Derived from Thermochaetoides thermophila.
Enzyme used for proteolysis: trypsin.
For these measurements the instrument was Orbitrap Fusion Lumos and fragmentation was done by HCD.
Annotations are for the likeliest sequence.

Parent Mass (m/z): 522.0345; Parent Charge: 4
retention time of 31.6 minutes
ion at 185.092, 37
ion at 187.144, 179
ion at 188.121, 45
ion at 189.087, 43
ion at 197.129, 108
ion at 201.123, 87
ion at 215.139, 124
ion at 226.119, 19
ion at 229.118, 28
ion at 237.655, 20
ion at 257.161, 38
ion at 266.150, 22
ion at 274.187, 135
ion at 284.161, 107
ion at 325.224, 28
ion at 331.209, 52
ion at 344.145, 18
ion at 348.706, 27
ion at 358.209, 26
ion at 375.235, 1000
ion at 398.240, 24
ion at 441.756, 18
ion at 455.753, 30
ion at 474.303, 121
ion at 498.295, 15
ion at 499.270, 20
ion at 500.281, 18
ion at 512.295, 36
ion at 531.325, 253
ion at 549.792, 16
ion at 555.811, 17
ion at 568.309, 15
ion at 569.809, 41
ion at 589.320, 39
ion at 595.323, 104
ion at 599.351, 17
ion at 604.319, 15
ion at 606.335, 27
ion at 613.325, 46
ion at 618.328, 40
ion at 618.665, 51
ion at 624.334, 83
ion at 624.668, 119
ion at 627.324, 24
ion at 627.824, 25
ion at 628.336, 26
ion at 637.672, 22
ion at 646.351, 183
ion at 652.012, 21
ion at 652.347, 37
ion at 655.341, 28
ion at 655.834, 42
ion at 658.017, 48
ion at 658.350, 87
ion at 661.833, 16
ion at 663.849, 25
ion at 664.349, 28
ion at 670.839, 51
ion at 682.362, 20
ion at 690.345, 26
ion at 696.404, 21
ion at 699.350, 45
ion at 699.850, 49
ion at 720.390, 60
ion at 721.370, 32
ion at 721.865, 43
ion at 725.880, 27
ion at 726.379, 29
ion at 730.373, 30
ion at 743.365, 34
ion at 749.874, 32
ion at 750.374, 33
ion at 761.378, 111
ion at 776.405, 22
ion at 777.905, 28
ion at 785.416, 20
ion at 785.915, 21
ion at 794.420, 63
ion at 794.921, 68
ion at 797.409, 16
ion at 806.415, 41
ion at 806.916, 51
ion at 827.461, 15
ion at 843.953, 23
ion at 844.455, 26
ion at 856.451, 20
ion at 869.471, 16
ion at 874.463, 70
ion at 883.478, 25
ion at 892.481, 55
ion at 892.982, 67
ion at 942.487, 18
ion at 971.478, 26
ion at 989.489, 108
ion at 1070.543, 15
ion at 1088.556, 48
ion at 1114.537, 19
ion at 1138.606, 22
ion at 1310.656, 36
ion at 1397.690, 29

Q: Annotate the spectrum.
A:
  274.187 y2
  375.235 y3
  188.121 y3²⁺
  474.303 y4
  237.655 y4²⁺
  531.325 y5
  646.351 y6
  761.378 y7
  874.463 y8
  989.489 y9
  1088.556 y10
  730.373 y13²⁺
  794.420 y14²⁺
  843.953 y15²⁺
  892.481 y16²⁺
  595.323 y16³⁺
  624.334 y17³⁺
  658.017 y18³⁺
  215.139 b2
  498.295 b5
  869.471 b8
  606.335 b11²⁺
  720.390 b13²⁺
  777.905 b14²⁺
  806.415 b15²⁺
  637.672 b18³⁺
  257.161 y2-NH3
  358.209 y3-NH3
  628.336 y6-H2O
  743.365 y7-H2O
  856.451 y8-H2O
  971.478 y9-H2O
  1070.543 y10-H2O
  664.349 y12-H2O²⁺
  721.370 y13-H2O²⁺
  721.865 y13-NH3²⁺
  785.416 y14-H2O²⁺
  785.915 y14-NH3²⁺
  883.478 y16-H2O²⁺
  197.129 b2-H2O
  284.161 b3-H2O
  797.409 b15-H2O²⁺
  187.144 a2
  185.092 int(SP)
  189.087 int(TS)
  201.123 int(VT)
  229.118 int(DL)
  325.224 int(PVK)
  344.145 int(DLD)
  500.281 int(KNEK)
  568.309 int(PVKNE)
  696.404 int(PVKNEK)
  624.668 y17³⁺ iso1
  658.350 y18³⁺ iso1
  794.921 y14²⁺ iso1
  806.916 b15²⁺ iso1
  844.455 y15²⁺ iso1
  892.982 y16²⁺ iso1

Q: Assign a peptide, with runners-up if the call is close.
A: ITSPVKNEKVDLDDGVTVR
Confidence in the match: 99%